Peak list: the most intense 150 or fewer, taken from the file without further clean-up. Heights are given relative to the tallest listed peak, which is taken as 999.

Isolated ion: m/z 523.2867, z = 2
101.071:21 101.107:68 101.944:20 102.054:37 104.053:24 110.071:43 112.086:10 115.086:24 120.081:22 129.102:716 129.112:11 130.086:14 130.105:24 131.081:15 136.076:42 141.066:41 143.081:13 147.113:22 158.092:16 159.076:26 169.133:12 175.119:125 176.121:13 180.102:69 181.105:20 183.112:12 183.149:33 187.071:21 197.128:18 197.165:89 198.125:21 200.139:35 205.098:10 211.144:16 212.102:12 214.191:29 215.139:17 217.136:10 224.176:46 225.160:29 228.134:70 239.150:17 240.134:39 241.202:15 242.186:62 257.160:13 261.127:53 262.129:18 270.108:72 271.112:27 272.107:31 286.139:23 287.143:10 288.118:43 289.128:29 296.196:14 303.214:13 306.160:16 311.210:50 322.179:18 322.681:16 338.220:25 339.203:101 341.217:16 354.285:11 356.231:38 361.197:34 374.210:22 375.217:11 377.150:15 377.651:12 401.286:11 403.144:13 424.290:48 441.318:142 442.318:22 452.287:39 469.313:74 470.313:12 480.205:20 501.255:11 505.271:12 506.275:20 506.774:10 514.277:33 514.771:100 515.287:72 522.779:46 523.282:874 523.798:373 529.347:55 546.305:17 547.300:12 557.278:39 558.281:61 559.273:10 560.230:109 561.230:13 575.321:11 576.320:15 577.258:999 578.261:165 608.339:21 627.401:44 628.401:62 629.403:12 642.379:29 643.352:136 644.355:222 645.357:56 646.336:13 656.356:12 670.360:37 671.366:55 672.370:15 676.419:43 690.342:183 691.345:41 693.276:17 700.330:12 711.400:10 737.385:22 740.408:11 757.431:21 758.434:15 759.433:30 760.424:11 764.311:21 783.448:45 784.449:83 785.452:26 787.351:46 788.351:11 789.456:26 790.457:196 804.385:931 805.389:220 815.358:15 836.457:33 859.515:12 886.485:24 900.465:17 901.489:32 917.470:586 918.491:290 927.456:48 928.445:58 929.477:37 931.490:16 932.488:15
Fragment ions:
175.12,y1
306.16,y2
480.21,y3
577.26,y4
690.34,y5
804.39,y6
917.47,y7
242.19,b2
356.23,b3
469.31,b4
740.41,b6
158.09,y1-17
560.23,y4-17
224.18,b2-18
225.16,b2-17
338.22,b3-18
339.20,b3-17
452.29,b4-17
101.11,a1
214.19,a2
441.32,a4
514.28,prec-18(2+)
514.77,prec-17(2+)
523.28,prec(2+)
183.15,int. IP-28
200.14,int. LN-28
211.14,int. IP
228.13,int. LN
272.11,int. PC(+71.04)
341.22,int. LNI
403.14,int. PC(+71.04)M
104.05,immonium M
112.09,immonium R-17
129.11,immonium R
176.12,y1+i
442.32,a4+i
470.31,b4+i
561.23,y4-17+i
578.26,y4+i
691.35,y5+i
805.39,y6+i
Suggested sequence: KLNIPC(+71.04)MR
ID confidence: high, 90%
Close rivals: -
Chemical formula: C44H80N14O11S2
Precursor error: +1.5 ppm
Matched intensity: 53%
Bond coverage: 7 of 7
From protein: Multifunctional fusion protein (murB, B2UPW2)
Position in protein: 96-103
Measured neutral mass: 1044.559 Da

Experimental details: The sample was taken from Akkermansia muciniphila ATCC BAA-835. Experimental condition: strain: MucT (ATCC BAA-835); material: cells; medium: basal medium; treatment: vehicle control; time: 21 h. For digestion, trypsin was used. For these measurements the instrument was Orbitrap Exploris 480 and fragmentation was done by HCD.